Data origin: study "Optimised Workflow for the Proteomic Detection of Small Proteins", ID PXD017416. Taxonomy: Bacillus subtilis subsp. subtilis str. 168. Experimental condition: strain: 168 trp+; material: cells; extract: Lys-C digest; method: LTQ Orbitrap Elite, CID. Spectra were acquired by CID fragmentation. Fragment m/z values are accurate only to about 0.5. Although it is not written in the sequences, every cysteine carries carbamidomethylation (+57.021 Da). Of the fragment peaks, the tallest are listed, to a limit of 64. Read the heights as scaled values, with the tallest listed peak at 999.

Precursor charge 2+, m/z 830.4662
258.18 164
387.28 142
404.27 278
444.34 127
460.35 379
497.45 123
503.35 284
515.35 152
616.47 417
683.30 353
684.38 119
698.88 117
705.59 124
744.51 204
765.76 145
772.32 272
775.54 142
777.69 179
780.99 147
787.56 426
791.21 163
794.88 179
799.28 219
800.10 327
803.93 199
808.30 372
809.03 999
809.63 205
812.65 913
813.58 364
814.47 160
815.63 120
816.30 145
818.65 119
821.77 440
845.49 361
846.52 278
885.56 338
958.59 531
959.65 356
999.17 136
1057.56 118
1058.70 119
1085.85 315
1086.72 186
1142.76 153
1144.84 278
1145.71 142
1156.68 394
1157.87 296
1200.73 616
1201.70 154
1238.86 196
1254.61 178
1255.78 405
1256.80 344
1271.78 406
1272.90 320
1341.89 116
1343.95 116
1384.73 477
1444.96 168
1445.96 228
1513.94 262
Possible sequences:
1) [Carbamyl]-SVATIRTLSIDAIEK [0.65]
Observed mass: 1658.918 Da
Assignments:
258.18	y2-H2O
460.35	y4
497.45	b5-H2O
515.35	b5
744.51	a7
765.76	y14^2
775.54	y7
821.77	precursor-H2O^2
885.56	b8
1145.71	y10
1200.73	b11
1201.70	b11+i
1271.78	b12
1272.90	b12+i
1341.89	y12-H2O
1384.73	b13
1513.94	b14